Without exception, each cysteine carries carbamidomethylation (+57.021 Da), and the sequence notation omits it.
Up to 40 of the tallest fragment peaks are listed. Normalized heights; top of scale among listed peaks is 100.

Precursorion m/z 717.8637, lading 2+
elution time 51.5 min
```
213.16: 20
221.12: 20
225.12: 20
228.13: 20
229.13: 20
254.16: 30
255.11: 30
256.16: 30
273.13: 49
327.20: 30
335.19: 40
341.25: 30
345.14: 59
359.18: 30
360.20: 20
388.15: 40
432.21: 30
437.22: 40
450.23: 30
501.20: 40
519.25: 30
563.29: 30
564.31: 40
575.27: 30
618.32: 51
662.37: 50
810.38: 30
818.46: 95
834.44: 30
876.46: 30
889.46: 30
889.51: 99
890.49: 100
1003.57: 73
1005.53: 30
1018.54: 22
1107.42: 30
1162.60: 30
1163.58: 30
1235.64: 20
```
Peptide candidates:
1. GTNCIAGVVIDSTK (0.90)
PTMs: only the fixed ones; Chemical formula: C59H103N17O22S; Monoisotopic mass: 1433.7184 Da; Precursor error: -3.9 ppm; Intensity explained: 27%; Cleavages seen: 6 of 13; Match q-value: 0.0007; Observed mass: 1433.713 Da
Fragment matches: 889.51 = y9, 818.46 = y8, 662.37 = y6, 335.19 = y3, 255.11 = b3-H2O, 432.21 = y4-H2O, 450.23 = y4, 1162.60 = y11

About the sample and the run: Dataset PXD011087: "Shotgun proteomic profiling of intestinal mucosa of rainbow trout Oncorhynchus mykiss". Organism: Oncorhynchus mykiss. Recorded for this sample: material: posterior intestinal mucosa; treatment: mock exposure (sterile tryptic soya broth); time: 3 days post exposure; extract: FASP tryptic digest. Proteins were cut into peptides with trypsin. Note that the instrument was TripleTOF 5600.